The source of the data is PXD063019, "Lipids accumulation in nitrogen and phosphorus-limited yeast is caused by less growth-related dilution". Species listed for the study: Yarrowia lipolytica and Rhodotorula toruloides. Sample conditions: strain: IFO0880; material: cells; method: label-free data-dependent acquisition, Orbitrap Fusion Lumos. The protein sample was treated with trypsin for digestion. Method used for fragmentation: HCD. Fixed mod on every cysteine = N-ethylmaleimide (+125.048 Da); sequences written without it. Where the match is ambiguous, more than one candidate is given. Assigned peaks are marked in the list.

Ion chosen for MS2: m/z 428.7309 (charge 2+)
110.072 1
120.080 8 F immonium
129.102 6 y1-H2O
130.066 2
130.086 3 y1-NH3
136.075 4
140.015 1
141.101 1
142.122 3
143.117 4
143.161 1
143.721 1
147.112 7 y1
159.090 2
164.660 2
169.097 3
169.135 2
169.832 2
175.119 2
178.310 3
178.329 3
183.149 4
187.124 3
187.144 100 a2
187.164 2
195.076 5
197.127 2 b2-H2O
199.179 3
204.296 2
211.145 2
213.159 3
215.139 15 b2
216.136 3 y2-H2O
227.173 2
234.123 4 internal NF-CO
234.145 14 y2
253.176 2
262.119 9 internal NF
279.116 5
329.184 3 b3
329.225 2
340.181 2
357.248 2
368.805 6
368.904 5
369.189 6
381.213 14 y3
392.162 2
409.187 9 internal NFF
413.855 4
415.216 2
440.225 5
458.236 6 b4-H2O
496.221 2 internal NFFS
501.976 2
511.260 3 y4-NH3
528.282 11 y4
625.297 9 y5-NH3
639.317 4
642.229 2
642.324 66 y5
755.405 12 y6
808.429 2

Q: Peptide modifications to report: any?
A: No, nothing to report.

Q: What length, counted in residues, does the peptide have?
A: 7 residues in total.

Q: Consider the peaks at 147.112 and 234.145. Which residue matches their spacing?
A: The gap equals 87.033 and corresponds to serine (S), which has a residue mass of 87.032.

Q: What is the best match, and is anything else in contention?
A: TLNFFSK (very strong)

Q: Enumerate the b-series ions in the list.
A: b2 and b3.

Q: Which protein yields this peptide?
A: DNA ligase (RHTO0S_22e01618g, A0A061BGB5, Rhodotorula toruloides), residues 33 to 39 (not unique: other genes encoding it, 1).